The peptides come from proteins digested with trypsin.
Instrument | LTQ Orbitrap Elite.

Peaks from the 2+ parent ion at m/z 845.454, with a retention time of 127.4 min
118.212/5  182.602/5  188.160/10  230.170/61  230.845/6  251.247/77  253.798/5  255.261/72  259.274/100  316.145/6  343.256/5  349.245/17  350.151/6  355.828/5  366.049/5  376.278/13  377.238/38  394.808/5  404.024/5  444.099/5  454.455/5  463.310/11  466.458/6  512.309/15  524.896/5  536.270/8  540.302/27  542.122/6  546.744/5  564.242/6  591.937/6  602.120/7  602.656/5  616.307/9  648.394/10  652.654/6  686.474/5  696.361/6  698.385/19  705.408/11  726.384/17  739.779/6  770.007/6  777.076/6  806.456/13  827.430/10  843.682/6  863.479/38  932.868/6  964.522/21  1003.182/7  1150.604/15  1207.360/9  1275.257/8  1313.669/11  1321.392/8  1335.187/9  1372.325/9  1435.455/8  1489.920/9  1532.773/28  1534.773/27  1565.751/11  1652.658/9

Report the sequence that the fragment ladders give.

With m/z 845.454 and charge 2+, the precursor has a neutral mass of 1688.893 Da.

In the y series, reading runs from the C-terminus and begins at water plus a proton (19.018):
y1 376.278: +357.260 = K(+229.16)
y2 463.310: +87.032 = S
y4 648.394: +185.084 = a gap that could be A + N, or G + Q
y5 705.408: +57.014 = G
y6 806.456: +101.048 = T
y7 863.479: +57.023 = G
y8 964.522: +101.043 = T
y9 1150.604: +186.082 = W
y10 1313.669: +163.065 = Y
Remainder from the last y ion to MH+: 376.23 = F with the terminal +229.16

b series read N-terminus first; origin at a proton (1.007):
b1 377.238: +376.231 = F with the terminal +229.16
b2 540.302: +163.064 = Y
b3 726.384: +186.082 = W
b4 827.430: +101.046 = T

The steps fix (tmt)-FYWTGTG[gap 185.084]SK(tmt), where a mass stands for residues that they leave open.

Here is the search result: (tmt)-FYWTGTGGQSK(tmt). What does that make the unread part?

GQ accounts for the 185.084 gap (calc. 185.080).
Peptide mass: 1688.893 Da (calculated).

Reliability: 99%
Fragment ions:
230.17 whole tag
377.24 b1
863.48 y7
540.30 b2
964.52 y8
698.39 a3
726.38 b3
349.25 a1
512.31 a2
1150.60 y9
806.46 y6
376.28 y1
463.31 y2
1313.67 y10
705.41 y5
827.43 b4
648.39 y4